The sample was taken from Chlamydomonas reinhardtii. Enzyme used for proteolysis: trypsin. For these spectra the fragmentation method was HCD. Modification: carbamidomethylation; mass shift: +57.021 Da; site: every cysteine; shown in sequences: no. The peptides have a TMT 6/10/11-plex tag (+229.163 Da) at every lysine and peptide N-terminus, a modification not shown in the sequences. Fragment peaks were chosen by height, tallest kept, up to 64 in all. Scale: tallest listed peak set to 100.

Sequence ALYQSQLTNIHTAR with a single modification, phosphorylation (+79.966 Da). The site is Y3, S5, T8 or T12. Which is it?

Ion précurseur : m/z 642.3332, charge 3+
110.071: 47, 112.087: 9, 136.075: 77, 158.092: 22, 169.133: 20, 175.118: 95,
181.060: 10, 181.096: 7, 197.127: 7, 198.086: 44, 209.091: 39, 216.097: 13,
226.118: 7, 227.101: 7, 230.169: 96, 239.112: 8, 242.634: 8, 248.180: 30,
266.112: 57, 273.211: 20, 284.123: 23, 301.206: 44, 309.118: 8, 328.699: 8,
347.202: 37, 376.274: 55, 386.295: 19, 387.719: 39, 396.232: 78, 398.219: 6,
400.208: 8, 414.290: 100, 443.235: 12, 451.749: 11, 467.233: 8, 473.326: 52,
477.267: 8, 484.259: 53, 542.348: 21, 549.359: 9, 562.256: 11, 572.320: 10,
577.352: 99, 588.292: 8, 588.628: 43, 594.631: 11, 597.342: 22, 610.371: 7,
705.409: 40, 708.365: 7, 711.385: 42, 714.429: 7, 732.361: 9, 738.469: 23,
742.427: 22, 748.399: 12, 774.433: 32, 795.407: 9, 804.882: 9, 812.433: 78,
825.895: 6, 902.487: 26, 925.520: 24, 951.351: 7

Ion evidence (b3 at 577.352 and b4 at 705.409) fits S5, not Y3. Modification at S5 explains y7 at 812.433 and y8 at 925.520; modification at T8 does not. There is a fit between y4 at 484.259, y6 at 711.385 and y7 at 812.433 and S5, and none between y4 at 484.259, y6 at 711.385 and y7 at 812.433 and T12. The modification resides on S5; written in full, ALYQS[Phospho]QLTNIHTAR.

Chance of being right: 99%
Assigned peaks: b2 at 414.290; b3 at 577.352; tag ion at 230.169; y1 at 175.118; y7 at 812.433; imm Y at 136.075; y4 at 484.259; imm H at 110.071; b1 at 301.206; internal TN-H2O at 198.086; y6 at 711.385; b4 at 705.409; y3 at 347.202; b5-H3PO4 at 774.433; b6-H3PO4 at 902.487; y8 at 925.520; y5 at 597.342; y1-NH3 at 158.092; a1 at 273.211; a2 at 386.295; internal TN at 216.097; a3 at 549.359; y7-NH3 at 795.407; imm R-NH3 at 112.087; y4-NH3 at 467.233; y4++ at 242.634; internal HT at 239.112